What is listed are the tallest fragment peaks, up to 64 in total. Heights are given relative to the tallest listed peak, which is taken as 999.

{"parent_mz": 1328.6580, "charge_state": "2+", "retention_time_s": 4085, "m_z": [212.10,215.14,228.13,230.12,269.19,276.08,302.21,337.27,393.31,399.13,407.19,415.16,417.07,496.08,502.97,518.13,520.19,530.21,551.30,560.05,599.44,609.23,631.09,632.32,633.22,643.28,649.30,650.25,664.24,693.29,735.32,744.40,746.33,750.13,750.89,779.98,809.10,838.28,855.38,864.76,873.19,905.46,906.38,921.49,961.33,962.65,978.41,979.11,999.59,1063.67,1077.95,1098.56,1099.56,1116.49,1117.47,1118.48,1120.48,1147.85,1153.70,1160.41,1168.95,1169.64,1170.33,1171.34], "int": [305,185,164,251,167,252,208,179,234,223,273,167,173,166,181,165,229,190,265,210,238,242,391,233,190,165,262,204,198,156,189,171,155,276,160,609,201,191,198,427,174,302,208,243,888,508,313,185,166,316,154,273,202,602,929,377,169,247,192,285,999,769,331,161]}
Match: TIESFAIQEAGMFDPDTGLLLMTR (confidence 90%)
Mods: none
Monoisotopic mass: 2655.2924 Da
Precursor mass error: +3.4 ppm
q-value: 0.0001
Species: Bacillus subtilis
Neutral mass: 2655.301 Da
Order not shown by the fragments: T1-I2, E3-A6, I7-D14, P15-G18, T23-R24
Peak labels: [(276.08, "y2"), (407.19, "y3"), (520.19, "y4"), (746.33, "y6"), (1116.49, "y10"), (215.14, "b2"), (649.30, "b6"), (1098.56, "y10-H2O"), (744.40, "b7-H2O"), (1099.56, "y10-H2O+i")]

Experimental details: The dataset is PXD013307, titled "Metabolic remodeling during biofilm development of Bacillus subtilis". Taxonomy: Bacillus subtilis subsp. subtilis NCIB 3610 = ATCC 6051 = DSM 10. The sample: strain: NCIB 3610; material: pellicle biofilm cells; time: 28 h. The peptides result from digestion with trypsin. The method of fragmentation was HCD. Fragment masses are of low resolution, good to about 0.5 m/z.